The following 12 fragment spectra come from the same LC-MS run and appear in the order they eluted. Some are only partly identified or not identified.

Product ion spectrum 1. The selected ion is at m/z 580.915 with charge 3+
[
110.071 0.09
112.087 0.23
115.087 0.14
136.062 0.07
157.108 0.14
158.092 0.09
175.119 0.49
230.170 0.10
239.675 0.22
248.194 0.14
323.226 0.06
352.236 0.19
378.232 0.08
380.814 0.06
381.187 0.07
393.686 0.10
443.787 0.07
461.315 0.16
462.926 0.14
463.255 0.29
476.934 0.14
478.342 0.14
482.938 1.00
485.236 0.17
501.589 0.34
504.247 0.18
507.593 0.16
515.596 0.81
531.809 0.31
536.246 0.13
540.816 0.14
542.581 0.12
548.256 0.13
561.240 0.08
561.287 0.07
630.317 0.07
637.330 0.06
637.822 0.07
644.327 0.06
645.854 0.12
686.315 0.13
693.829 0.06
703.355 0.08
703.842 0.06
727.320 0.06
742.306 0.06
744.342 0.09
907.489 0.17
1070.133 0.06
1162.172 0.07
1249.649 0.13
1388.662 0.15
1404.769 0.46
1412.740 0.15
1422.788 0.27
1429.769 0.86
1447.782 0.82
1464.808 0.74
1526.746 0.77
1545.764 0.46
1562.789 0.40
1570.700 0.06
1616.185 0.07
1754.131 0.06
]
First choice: no peptide assigned

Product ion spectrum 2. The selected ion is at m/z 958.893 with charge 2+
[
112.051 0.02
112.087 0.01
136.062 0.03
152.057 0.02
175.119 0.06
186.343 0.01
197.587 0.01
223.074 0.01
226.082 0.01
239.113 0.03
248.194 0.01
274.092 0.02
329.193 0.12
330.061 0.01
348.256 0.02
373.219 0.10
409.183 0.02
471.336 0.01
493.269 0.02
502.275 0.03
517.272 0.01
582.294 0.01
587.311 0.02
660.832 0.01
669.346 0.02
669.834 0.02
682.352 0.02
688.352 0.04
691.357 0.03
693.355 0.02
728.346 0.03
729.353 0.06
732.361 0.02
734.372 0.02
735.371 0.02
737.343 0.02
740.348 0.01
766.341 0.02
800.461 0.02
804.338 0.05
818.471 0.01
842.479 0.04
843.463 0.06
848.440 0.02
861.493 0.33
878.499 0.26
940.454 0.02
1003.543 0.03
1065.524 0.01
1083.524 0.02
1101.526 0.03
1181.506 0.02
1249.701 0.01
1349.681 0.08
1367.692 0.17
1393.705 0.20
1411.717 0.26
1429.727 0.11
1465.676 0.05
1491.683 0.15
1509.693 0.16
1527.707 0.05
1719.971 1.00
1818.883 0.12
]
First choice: unassigned

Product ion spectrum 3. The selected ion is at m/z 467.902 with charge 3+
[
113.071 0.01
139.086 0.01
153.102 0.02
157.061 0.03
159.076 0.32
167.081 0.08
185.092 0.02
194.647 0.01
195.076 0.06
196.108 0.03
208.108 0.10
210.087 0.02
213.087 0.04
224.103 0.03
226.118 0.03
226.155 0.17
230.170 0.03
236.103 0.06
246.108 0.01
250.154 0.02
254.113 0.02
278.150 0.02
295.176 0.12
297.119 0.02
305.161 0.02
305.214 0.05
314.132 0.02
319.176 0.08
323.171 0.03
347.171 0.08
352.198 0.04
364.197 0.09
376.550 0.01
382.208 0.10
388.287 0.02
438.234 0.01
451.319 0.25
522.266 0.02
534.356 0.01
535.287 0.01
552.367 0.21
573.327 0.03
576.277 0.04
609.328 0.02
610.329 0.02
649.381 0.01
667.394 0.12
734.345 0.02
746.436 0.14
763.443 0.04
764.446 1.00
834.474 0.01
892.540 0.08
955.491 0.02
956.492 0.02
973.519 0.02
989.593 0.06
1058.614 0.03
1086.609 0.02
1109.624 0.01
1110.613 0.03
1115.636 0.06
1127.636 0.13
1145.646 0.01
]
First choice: unidentified

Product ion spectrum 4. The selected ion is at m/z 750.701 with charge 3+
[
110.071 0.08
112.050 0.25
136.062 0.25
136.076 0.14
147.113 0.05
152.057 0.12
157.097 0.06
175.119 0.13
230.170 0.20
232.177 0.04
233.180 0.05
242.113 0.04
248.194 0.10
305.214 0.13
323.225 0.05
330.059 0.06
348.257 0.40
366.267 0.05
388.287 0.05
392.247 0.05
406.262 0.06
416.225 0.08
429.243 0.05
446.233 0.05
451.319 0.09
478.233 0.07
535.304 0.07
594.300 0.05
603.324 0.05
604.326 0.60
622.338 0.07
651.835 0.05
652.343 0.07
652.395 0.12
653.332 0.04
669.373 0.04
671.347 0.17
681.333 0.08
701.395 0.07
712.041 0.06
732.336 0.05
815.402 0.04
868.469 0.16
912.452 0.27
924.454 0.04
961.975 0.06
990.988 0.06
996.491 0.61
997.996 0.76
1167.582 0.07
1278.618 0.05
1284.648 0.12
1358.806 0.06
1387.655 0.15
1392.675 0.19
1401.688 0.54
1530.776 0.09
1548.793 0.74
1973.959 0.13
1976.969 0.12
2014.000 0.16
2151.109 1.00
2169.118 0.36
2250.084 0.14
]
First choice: [TMTpro]-TES[Phospho]PRQPSDTDK[TMTpro]NS, 95%
Chemical formula: C77[13C]14H151N22[15N]4O37P; Bonds covered: 7 of 13
Assignments: {"whole tag": 305.21, "b1": 406.26, "b5-H3PO4²⁺": 429.24, "b5²⁺": 478.23, "b2": 535.30, "b3-H3PO4": 604.33, "y3": 652.40, "internal PRQPSD": 681.33, "y5": 868.47, "y8": 1167.58, "y9-NH3": 1278.62, "b9-H3PO4": 1284.65, "y11-H2O": 1530.78, "y11": 1548.79, "parent": 2250.08}

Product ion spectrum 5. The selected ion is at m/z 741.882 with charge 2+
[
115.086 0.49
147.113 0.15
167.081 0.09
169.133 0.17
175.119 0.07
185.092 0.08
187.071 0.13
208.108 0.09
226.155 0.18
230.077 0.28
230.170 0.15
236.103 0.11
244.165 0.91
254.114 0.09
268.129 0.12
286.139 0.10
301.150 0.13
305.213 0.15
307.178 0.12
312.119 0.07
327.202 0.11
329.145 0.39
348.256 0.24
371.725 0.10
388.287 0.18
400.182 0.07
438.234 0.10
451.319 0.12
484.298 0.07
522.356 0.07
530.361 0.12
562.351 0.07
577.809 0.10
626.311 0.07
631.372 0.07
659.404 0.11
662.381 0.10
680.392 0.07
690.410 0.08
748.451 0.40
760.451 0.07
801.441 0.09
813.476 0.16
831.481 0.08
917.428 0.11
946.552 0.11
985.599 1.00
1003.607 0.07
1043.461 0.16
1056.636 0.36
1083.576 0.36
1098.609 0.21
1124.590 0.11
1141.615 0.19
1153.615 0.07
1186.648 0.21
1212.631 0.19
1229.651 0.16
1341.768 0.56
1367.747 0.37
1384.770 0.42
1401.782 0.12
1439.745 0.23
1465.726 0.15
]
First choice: unassigned

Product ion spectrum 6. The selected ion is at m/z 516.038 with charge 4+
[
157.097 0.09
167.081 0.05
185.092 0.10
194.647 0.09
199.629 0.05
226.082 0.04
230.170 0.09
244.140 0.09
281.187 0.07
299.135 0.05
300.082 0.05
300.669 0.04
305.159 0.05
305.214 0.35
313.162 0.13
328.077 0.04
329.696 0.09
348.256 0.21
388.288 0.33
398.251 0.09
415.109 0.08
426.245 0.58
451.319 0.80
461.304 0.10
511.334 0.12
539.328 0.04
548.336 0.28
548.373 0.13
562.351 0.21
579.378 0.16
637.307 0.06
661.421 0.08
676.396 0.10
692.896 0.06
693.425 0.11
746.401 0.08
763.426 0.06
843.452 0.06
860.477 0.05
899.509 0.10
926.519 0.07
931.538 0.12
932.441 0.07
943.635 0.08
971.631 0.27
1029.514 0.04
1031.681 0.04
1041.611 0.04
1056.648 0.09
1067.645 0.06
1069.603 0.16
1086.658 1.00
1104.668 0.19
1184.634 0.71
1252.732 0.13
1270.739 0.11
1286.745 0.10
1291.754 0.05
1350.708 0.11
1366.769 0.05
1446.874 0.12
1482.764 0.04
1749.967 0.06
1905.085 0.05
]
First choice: [TMTpro]-K[TMTpro]TEHS[Phospho]PNQK[TMTpro], 60%; else [TMTpro]-K[TMTpro]T[Phospho]EHSPNQK[TMTpro], 15%
These differ only in where the modification sits.
Assignments (best match): {"whole tag": 305.21, "y1": 451.32, "y2-NH3": 562.35, "y2": 579.38, "y3-NH3": 676.40, "b7-H3PO4²⁺": 692.90, "y3": 693.43, "b4-H2O": 1086.66, "b4": 1104.67, "b6-H3PO4": 1270.74, "b6-H2O": 1350.71, "b7": 1482.76}

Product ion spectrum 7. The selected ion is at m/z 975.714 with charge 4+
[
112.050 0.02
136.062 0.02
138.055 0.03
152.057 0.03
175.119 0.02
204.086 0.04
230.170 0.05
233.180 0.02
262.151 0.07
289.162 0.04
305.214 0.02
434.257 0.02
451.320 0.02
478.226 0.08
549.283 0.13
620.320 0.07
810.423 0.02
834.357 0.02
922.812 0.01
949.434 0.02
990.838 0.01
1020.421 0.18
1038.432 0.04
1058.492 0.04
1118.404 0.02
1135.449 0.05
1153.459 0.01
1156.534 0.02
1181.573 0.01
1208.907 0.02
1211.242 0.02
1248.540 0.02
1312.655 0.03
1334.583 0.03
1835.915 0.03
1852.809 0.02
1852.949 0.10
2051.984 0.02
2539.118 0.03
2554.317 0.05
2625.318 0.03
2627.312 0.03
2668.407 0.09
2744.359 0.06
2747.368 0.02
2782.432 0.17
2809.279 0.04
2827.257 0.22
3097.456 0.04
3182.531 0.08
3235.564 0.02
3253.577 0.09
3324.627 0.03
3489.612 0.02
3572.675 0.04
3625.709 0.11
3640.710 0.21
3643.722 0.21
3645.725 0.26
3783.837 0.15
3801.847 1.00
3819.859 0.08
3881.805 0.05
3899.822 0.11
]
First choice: unknown

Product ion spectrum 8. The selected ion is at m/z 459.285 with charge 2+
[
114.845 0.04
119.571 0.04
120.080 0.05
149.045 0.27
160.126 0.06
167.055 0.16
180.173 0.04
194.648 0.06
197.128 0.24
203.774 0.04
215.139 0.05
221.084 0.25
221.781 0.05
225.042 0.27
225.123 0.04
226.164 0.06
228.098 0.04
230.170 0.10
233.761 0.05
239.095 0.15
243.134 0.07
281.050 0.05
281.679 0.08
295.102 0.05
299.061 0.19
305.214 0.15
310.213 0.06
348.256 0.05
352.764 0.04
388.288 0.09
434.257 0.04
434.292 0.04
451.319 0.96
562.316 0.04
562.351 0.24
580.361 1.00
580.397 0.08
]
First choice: none found

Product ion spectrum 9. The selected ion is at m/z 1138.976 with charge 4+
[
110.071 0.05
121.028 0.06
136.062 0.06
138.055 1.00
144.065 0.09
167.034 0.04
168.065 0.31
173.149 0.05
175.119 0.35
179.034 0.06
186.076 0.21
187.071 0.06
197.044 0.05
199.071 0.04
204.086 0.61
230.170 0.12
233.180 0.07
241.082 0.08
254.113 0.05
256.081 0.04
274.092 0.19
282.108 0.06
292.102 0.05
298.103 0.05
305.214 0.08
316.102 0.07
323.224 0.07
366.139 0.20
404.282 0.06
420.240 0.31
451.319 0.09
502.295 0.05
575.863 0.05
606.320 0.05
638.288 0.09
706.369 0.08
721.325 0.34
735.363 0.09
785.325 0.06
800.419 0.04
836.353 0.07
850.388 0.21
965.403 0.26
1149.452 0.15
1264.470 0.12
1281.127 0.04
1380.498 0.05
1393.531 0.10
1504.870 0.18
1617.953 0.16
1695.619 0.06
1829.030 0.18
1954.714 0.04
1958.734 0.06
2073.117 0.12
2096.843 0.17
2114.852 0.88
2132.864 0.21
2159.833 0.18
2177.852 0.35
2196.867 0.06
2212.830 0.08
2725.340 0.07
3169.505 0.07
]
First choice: none found

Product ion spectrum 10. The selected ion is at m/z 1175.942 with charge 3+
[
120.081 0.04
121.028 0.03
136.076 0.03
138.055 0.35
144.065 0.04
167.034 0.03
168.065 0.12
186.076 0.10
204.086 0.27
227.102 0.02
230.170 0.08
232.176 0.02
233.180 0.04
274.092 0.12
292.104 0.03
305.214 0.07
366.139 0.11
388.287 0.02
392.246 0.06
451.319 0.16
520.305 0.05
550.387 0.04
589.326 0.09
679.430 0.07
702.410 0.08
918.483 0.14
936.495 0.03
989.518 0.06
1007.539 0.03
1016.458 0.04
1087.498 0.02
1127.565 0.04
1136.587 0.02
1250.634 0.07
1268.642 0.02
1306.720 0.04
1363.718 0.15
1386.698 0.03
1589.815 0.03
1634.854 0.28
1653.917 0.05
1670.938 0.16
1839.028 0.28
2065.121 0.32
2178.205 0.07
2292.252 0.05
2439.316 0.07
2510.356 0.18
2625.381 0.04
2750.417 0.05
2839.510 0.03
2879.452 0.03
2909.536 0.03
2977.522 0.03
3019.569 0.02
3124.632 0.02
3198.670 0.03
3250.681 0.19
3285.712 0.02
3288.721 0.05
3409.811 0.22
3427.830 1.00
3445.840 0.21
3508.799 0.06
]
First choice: unidentified

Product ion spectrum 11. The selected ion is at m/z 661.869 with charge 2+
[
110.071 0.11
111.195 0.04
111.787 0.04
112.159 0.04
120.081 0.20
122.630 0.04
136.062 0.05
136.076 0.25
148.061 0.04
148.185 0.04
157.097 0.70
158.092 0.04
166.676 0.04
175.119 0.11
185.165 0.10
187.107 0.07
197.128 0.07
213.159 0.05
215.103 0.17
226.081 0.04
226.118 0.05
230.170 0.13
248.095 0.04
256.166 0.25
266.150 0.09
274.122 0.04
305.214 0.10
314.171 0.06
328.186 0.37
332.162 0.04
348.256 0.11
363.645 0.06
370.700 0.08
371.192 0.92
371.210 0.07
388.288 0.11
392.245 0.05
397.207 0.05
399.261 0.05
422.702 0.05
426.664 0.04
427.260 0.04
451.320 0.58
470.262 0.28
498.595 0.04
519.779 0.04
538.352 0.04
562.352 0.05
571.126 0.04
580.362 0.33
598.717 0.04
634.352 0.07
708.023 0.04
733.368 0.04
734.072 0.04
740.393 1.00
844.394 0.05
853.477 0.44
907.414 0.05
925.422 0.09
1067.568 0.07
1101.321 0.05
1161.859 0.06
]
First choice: [Acetyl]-TAISPIC[Carbamidomethyl]SK[TMTpro], 30%
Assignments: {"a2": 187.11, "b2": 215.10, "whole tag": 305.21, "b3": 328.19, "b4-H2O": 397.21, "y1": 451.32, "y2": 538.35}

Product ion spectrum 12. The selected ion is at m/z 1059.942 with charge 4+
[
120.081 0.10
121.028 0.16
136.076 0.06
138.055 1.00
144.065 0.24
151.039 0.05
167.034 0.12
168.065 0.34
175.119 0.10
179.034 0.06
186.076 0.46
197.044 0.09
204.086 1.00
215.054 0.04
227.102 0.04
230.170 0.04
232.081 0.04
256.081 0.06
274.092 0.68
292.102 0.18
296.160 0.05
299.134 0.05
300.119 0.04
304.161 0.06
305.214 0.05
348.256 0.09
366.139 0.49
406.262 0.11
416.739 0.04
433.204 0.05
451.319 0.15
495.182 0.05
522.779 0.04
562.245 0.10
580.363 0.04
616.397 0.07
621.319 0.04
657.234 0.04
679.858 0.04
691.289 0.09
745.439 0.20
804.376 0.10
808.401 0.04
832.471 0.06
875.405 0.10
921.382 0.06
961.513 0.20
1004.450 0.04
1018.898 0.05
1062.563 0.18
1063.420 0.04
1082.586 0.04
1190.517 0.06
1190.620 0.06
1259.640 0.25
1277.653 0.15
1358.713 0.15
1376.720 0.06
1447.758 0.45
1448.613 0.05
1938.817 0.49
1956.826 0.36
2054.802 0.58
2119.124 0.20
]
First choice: no confident match

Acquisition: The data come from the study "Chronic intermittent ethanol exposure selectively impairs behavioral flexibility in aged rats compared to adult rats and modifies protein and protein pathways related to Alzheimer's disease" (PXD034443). The sample material stems from Rattus norvegicus. Experimental condition: material: hippocampus; time: aged (70 weeks old at start); extract: phosphopeptide enrichment; tmt mix: ethanol gavage and water gavage rats; fraction: 11. Digestion of the proteins employed trypsin. The peptides were measured on Q Exactive HF.